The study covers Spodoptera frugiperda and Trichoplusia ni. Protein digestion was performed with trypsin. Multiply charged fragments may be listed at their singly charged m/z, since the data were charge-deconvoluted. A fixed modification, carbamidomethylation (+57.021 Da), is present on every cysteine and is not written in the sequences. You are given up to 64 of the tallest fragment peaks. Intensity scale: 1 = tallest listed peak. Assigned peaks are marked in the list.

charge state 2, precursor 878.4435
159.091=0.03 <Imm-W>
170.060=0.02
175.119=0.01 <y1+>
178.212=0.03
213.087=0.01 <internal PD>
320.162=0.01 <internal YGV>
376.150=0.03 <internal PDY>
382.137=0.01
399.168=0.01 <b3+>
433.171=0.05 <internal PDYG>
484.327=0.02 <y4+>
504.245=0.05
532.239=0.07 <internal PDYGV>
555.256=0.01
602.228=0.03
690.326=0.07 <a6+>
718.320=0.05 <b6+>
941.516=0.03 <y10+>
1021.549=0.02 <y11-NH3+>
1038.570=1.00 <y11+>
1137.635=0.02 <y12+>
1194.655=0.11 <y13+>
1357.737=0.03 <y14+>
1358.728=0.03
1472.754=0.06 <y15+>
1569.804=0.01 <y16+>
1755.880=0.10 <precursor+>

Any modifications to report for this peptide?
The answer is no.

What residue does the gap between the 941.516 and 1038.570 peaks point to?
The gap equals 97.054 and corresponds to proline (P), which has a residue mass of 97.053.

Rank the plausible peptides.
WPDYGVPGGGSAQPVLR
ID confidence: 99%

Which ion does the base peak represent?
The signal at m/z 1038.570 corresponds to y11+, namely the last 11 residues (PGGGSAQPVLR), charge 1+.

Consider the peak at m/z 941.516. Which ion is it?
Identity of m/z 941.516: y10+ - the last 10 residues (GGGSAQPVLR), charge 1+.

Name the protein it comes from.
Tyrosine-protein phosphatase non-receptor type 9 (LOC113503407, A0A7E5WK41, Trichoplusia ni), residues 559 to 575.

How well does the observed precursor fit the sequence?
Calculation gives m/z 878.4443, hence an error of -0.9 ppm.